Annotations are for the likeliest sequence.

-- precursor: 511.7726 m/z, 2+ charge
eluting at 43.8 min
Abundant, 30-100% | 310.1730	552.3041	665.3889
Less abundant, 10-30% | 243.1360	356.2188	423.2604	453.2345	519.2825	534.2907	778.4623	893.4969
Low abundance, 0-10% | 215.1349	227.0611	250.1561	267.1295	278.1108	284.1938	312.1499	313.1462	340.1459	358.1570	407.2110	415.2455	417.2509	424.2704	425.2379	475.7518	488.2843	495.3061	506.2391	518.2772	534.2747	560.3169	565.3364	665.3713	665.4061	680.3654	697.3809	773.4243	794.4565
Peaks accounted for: y2 +YK at 310.1730; y3 +I at 423.2604; y4 +E at 552.3041; y5 +L at 665.3889; y6 +I at 778.4623; y7 +D at 893.4969; b3 +EDI at 358.1570; y4-H2O at 534.2907; b3-H2O at 340.1459; b4-H2O at 453.2345; int(LE) at 243.1360; int(ILE) at 356.2188; int(LEIY) at 519.2825
Proposed peptide: EDILEIYK (prob. 99%)
Precursor error: -2.5 ppm; Matched intensity: 72%; Cleavages seen: 6 of 7; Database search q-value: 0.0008; From protein: Metallohydrolase (NEF87_002243, A0ABY6HR24); Measured neutral mass: 1021.531 Da; Residues the ladder does not order: Y7-K8

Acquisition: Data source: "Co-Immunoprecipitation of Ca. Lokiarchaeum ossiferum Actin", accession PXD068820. The sample comes from Candidatus Lokiarchaeum ossiferum. Sample conditions: material: formaldehyde-crosslinked cell lysate; treatment: IgG beads (control); extract: immunoprecipitation, on-bead digest. The proteins were cleaved with trypsin. The mass spectrometer was timsTOF HT.